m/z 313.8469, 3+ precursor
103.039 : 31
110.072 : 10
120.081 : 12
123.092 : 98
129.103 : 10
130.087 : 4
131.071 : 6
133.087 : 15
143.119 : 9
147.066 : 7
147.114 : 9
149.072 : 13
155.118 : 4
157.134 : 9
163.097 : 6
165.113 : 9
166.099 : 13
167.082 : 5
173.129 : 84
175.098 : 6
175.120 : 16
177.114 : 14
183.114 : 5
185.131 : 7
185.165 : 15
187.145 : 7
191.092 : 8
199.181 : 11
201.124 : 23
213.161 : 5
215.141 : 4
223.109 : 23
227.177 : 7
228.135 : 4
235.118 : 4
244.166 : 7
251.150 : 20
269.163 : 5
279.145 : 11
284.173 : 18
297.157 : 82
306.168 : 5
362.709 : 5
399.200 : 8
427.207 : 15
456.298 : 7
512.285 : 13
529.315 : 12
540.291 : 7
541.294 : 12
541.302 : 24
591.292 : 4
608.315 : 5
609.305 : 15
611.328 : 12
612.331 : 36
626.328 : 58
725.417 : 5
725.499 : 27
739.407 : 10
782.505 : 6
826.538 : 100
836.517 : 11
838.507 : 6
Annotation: y1 +K at 147.114, y2 +H at 284.173, y3 +D at 399.200, y4 +L at 512.285, y5 +N at 626.328, y6 +L at 739.407, b2 +LS at 201.124, y1-H2O at 129.103, y1-NH3 at 130.087, y5-H2O at 608.315, y5-NH3 at 609.305, b2-H2O at 183.114, a2 at 173.129, imm. H at 110.072
Rank 1: LSLNLDHK
Confidence: confident
PTMs: none
Elemental formula: C41H70N12O13
Monoisotopic mass: 938.5185 Da
Mass error: +0.4 ppm
Share of listed intensity explained: 26%
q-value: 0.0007
Source protein: Multifunctional procollagen lysine hydroxylase and glycosyltransferase LH3 (PLOD3, O60568)
Location: 208-215
Taxon: Homo sapiens
Precursor neutral mass: 938.519 Da

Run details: The analysed material came from Homo sapiens. The sample was digested using trypsin. These spectra were measured on Orbitrap Exploris 480. Fragment peaks have been charge-reduced to 1+ wherever their charge could be determined.